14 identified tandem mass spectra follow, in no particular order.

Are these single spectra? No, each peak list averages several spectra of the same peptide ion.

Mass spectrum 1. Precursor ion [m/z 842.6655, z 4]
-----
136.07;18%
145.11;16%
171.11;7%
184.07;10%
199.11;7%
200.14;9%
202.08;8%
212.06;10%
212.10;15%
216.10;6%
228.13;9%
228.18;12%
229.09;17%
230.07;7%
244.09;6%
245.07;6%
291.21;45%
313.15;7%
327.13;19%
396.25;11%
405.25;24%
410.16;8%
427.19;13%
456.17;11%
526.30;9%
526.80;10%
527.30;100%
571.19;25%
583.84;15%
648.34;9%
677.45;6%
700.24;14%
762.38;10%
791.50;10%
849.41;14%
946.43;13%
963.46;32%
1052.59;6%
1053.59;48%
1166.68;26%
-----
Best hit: [+144.1021]-K[+144.1021]FLNFDIPNDEDEPTNNINSNENNK[+144.1021]
Probability: 0.90
Explained peaks: 291.21 y1, 405.25 y2, 648.34 y4, 762.38 y5, 849.41 y6, 963.46 y7, 677.45 b3, 791.50 b4, 396.25 b4++, 1053.59 b6, 527.30 b6++, 1166.68 b7, 583.84 b7++, 946.43 y7-NH3, 171.11 internal-PT-CO, 184.07 internal-NS-H2O, 199.11 internal-PT, 200.14 internal-LN-CO, 202.08 internal-NS, 212.10 internal-PN, 216.10 internal-TN, 228.13 internal-LN, 229.09 internal-NN, 230.07 internal-ND, 244.09 internal-NE, 245.07 internal-DE, 313.15 internal-PTN, 327.13 internal-PND, 427.19 internal-PTNN, 456.17 internal-PNDE, 571.19 internal-PNDED, 700.24 internal-PNDEDE, 145.11 whole tag

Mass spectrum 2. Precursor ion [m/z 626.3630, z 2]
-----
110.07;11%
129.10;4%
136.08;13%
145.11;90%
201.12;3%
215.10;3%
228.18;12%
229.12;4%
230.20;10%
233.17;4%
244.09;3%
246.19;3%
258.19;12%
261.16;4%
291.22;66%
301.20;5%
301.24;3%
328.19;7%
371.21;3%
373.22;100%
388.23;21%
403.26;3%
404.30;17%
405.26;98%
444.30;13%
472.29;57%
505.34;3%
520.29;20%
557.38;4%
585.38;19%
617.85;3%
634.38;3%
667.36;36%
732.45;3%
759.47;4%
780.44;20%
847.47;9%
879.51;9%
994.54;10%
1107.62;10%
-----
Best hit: [+144.1021]-LDVIFDNK[+144.1021]
Probability: 0.99
Explained peaks: 291.22 y1, 405.26 y2, 520.29 y3, 667.36 y4, 780.44 y5, 879.51 y6, 994.54 y7, 258.19 b1, 373.22 b2, 472.29 b3, 585.38 b4, 732.45 b5, 847.47 b6, 388.23 y2-NH3, 230.20 a1, 444.30 a3, 557.38 a4, 617.85 parent-NH3++, 215.10 internal-DV, 233.17 internal-IF-CO, 261.16 internal-IF, 328.19 internal-DVI, 145.11 whole tag

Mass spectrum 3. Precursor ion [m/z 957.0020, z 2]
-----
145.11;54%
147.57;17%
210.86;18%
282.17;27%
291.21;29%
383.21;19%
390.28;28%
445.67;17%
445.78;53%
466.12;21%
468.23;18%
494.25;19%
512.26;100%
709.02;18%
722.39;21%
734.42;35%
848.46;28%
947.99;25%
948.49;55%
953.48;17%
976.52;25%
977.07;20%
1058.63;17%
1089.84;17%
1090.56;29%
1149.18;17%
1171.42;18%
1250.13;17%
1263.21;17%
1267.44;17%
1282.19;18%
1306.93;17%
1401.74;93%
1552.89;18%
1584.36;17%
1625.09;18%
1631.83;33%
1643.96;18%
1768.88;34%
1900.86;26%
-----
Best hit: [+144.1021]-HTEPLTNQNTNEVK[+144.1021]
Probability: 0.99
Explained peaks: 291.21 y1, 390.28 y2, 734.42 y5, 848.46 y6, 976.52 y7, 1090.56 y8, 1401.74 y11, 1631.83 y13, 282.17 b1, 383.21 b2, 512.26 b3, 722.39 b5, 494.25 b3-H2O, 947.99 parent-H2O++, 948.49 parent-NH3++, 145.11 whole tag

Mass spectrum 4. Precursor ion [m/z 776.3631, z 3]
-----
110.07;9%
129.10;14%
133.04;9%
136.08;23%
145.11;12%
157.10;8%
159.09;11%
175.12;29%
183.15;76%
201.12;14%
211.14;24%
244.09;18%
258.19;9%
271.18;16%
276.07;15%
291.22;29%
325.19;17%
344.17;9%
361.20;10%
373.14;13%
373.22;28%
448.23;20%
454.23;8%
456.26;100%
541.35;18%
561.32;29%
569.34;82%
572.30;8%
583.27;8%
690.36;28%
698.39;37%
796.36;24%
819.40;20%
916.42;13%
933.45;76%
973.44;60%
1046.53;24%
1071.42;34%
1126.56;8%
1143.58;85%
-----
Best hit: [+144.1021]-LDT[+79.9663]IEC[+57.0215]DIPINEELSWR
Probability: 0.99
Explained peaks: 175.12 y1, 361.20 y2, 448.23 y3, 561.32 y4, 690.36 y5, 819.40 y6, 933.45 y7, 1046.53 y8, 1143.58 y9, 572.30 y9++, 258.19 b1, 373.22 b2, 796.36 b5, 1071.42 b7, 344.17 y2-NH3, 916.42 y7-NH3, 1126.56 y9-NH3, 456.26 b3-H3PO4, 569.34 b4-H3PO4, 698.39 b5-H3PO4, 973.44 b7-H3PO4, 183.15 internal-IP-CO, 201.12 internal-LS, 211.14 internal-IP, 244.09 internal-NE, 276.07 internal-C[+57.0215]D, 325.19 internal-PIN, 373.14 internal-NEE, 454.23 internal-PINE, 583.27 internal-PINEE, 133.04 immonium C(cam), 159.09 immonium W, 145.11 whole tag

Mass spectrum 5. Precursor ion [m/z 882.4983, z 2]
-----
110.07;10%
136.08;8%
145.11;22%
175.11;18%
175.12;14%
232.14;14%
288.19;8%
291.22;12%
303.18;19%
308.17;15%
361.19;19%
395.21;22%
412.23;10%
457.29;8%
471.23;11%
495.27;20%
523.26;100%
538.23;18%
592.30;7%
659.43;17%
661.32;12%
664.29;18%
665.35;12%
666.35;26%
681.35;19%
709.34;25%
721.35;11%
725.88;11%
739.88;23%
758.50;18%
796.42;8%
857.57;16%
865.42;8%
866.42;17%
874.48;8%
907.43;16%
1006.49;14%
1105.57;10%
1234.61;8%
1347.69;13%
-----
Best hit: [+144.1021]-K[+144.1021]LEVVWSTTEQR
Probability: 0.99
Explained peaks: 175.12 y1, 303.18 y2, 721.35 y6, 907.43 y7, 1006.49 y8, 1105.57 y9, 1234.61 y10, 1347.69 y11, 659.43 b3, 758.50 b4, 857.57 b5, 145.11 whole tag

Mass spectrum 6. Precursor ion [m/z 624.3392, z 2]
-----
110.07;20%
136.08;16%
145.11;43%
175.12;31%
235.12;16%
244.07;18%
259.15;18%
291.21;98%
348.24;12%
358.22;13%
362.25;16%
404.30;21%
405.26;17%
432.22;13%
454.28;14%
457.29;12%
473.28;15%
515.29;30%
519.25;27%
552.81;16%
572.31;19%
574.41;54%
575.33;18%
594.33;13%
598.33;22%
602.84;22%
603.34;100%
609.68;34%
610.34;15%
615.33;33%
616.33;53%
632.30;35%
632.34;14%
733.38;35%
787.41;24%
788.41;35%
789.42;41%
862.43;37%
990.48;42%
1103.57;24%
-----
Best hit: [+144.1021]-LQETLSAADR
Probability: 0.99
Explained peaks: 175.12 y1, 432.22 y4, 519.25 y5, 733.38 y7, 862.43 y8, 990.48 y9, 515.29 b3, 598.33 b4-H2O, 615.33 parent-H2O++, 145.11 whole tag

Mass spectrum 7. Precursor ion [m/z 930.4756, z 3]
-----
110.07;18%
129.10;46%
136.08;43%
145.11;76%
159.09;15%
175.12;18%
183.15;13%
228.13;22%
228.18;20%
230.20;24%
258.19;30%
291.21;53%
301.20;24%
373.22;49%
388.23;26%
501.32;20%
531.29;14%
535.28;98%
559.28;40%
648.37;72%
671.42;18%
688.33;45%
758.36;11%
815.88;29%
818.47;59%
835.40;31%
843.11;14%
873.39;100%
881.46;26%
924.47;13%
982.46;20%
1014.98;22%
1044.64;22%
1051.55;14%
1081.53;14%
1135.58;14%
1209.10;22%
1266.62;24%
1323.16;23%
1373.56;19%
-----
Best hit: [+144.1021]-IDGEEFFVYRDDDIIGIIK[+144.1021]DE
Probability: 0.99
Explained peaks: 535.28 y3, 648.37 y4, 818.47 y6, 1044.64 y8, 1051.55 y16++, 1209.10 y19++, 1266.62 y20++, 258.19 b1, 373.22 b2, 559.28 b4, 688.33 b5, 835.40 b6, 982.46 b7, 1081.53 b8, 758.36 b11++, 815.88 b12++, 873.39 b13++, 1014.98 b16++, 230.20 a1, 531.29 a4, 924.47 parent-H2O+++, 388.23 internal-K[+144.1021]D, 501.32 internal-IK[+144.1021]D, 136.08 immonium Y, 145.11 whole tag

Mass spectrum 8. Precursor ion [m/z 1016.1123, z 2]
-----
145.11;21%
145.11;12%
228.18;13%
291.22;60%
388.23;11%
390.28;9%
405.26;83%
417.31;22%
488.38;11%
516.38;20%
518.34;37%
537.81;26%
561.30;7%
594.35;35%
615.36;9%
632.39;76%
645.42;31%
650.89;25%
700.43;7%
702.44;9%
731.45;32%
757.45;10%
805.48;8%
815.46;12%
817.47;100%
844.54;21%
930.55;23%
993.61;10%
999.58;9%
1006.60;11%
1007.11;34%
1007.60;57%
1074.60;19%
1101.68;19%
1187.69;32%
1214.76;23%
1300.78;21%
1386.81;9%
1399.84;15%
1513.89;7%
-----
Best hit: [+144.1021]-K[+144.1021]VEGDISGLLVNINK[+144.1021]
Probability: 0.99
Explained peaks: 291.22 y1, 405.26 y2, 518.34 y3, 632.39 y4, 731.45 y5, 844.54 y6, 1101.68 y9, 1214.76 y10, 1386.81 y12, 417.31 b1, 516.38 b2, 645.42 b3, 702.44 b4, 817.47 b5, 930.55 b6, 1074.60 b8, 537.81 b8++, 1187.69 b9, 594.35 b9++, 1300.78 b10, 650.89 b10++, 1399.84 b11, 700.43 b11++, 1513.89 b12, 757.45 b12++, 388.23 y2-NH3, 615.36 y4-NH3, 999.58 b7-H2O, 805.48 b13-NH3++, 488.38 a2, 1007.11 parent-H2O++, 1007.60 parent-NH3++, 145.11 whole tag

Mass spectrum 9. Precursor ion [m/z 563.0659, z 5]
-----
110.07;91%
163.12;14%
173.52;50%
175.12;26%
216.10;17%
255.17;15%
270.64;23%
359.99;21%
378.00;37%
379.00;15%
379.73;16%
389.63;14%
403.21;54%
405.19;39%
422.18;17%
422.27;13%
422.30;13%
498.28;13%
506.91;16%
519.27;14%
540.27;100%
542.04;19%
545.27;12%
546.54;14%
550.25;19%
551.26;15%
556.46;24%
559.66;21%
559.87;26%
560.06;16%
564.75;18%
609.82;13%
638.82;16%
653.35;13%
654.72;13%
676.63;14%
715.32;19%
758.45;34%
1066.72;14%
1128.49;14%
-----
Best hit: [+144.1021]-MEPNTNNK[+144.1021]HNTNSC[+57.0215]NNIHNNR
Probability: 0.90
Explained peaks: 175.12 y1, 403.21 y3, 540.27 y4, 270.64 y4++, 653.35 y5, 1128.49 y9, 564.75 y9++, 405.19 b2, 559.66 parent-NH3^5, 216.10 internal-NT, 110.07 immonium H, 559.87 parent-NH3^5 M+1, 560.06 parent-NH3^5 M+2

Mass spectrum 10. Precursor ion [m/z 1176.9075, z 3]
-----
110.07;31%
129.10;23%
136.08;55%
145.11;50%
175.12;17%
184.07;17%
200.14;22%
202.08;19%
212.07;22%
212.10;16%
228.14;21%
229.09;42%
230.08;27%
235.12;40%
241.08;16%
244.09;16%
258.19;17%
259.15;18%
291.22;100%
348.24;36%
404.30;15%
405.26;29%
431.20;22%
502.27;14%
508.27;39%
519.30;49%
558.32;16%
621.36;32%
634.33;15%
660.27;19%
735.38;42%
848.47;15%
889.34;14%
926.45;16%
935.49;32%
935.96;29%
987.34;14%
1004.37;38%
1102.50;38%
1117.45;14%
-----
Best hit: [+144.1021]-IWNNNNSDITTIEPHTLQNEDSITDNNK[+144.1021]
Probability: 0.90
Explained peaks: 291.22 y1, 405.26 y2, 519.30 y3, 634.33 y4, 735.38 y5, 848.47 y6, 935.49 y7, 258.19 b1, 558.32 b3, 1102.50 b8, 502.27 y3-NH3, 926.45 y15-H2O++, 110.07 immonium H, 145.11 whole tag

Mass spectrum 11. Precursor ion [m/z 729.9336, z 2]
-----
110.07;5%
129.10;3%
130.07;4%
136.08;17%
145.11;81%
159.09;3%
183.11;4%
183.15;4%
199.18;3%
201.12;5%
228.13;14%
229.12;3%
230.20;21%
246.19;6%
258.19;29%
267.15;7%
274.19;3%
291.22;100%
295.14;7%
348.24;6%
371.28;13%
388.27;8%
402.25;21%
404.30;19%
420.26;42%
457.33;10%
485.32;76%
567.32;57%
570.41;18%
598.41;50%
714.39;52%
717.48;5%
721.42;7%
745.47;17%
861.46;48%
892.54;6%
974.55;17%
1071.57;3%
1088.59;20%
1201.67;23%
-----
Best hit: [+144.1021]-ILNLFFFEK[+144.1021]
Probability: 0.99
Explained peaks: 291.22 y1, 420.26 y2, 567.32 y3, 714.39 y4, 861.46 y5, 974.55 y6, 1088.59 y7, 1201.67 y8, 258.19 b1, 371.28 b2, 485.32 b3, 598.41 b4, 745.47 b5, 892.54 b6, 274.19 y1-NH3, 402.25 y2-H2O, 1071.57 y7-NH3, 230.20 a1, 457.33 a3, 570.41 a4, 717.48 a5, 721.42 parent-NH3++, 228.13 internal-LN, 267.15 internal-FF-CO, 295.14 internal-FF, 145.11 whole tag

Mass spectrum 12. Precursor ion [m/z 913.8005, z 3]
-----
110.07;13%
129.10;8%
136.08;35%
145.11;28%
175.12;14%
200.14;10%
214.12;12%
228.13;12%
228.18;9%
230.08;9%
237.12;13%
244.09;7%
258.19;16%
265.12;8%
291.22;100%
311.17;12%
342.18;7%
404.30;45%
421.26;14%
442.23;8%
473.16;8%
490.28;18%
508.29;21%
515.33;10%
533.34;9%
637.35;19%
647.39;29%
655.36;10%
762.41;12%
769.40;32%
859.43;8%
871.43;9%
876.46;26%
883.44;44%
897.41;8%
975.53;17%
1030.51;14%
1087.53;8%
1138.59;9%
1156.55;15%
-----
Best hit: [+144.1021]-IYSFNNFGSVNITYVNDNEIK[+144.1021]
Probability: 0.99
Explained peaks: 291.22 y1, 404.30 y2, 533.34 y3, 647.39 y4, 762.41 y5, 876.46 y6, 975.53 y7, 1138.59 y8, 258.19 b1, 421.26 b2, 508.29 b3, 655.36 b4, 769.40 b5, 883.44 b6, 1030.51 b7, 1087.53 b8, 515.33 y3-H2O, 859.43 y6-NH3, 490.28 b3-H2O, 637.35 b4-H2O, 1156.55 b9-H2O, 200.14 internal-NI-CO, 214.12 internal-VN, 228.13 internal-NI, 230.08 internal-ND, 237.12 internal-TY-CO, 244.09 internal-NE, 265.12 internal-TY, 473.16 internal-NDNE, 136.08 immonium Y, 145.11 whole tag

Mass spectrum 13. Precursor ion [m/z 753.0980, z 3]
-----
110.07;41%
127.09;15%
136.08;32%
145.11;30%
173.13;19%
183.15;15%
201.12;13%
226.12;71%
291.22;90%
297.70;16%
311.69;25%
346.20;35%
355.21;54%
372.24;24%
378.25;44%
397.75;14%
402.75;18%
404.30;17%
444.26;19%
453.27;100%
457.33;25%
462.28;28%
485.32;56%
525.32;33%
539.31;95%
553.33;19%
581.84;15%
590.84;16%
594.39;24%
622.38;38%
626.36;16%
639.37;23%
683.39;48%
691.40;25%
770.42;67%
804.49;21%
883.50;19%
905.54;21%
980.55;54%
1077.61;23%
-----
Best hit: [+144.1021]-INLHSITVTGPPLSGTFSK[+144.1021]
Probability: 0.99
Explained peaks: 291.22 y1, 378.25 y2, 525.32 y3, 626.36 y4, 683.39 y5, 770.42 y6, 883.50 y7, 980.55 y8, 1077.61 y9, 539.31 y9++, 372.24 b2, 485.32 b3, 622.38 b4, 311.69 b4++, 355.21 b5++, 462.28 b7++, 590.84 b10++, 639.37 b11++, 691.40 b5-H2O, 346.20 b5-H2O++, 804.49 b6-H2O, 402.75 b6-H2O++, 905.54 b7-H2O, 453.27 b7-H2O++, 553.33 b9-H2O++, 581.84 b10-H2O++, 457.33 a3, 594.39 a4, 173.13 internal-SI-CO, 201.12 internal-SI, 110.07 immonium H, 145.11 whole tag

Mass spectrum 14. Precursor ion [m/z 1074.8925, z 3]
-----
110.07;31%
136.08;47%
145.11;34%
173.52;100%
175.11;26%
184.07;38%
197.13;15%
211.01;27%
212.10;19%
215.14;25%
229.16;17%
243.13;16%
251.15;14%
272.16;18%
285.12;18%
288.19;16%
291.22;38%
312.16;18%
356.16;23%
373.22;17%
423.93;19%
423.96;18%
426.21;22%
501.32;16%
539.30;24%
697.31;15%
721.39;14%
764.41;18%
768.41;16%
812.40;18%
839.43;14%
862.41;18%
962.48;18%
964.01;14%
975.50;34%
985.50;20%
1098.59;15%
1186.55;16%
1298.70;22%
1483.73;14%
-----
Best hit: [+144.1021]-LDTLC[+57.0215]DLYETLTITQSIIYC[+57.0215]NTRK[+144.1021]
Probability: 0.90
Explained peaks: 291.22 y1, 985.50 y6, 1098.59 y7, 1298.70 y9, 764.41 y11++, 373.22 b2, 862.41 b6, 975.50 b7, 136.08 immonium Y, 145.11 whole tag

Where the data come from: Organism: Plasmodium falciparum. The peptide ions were fragmented by HCD.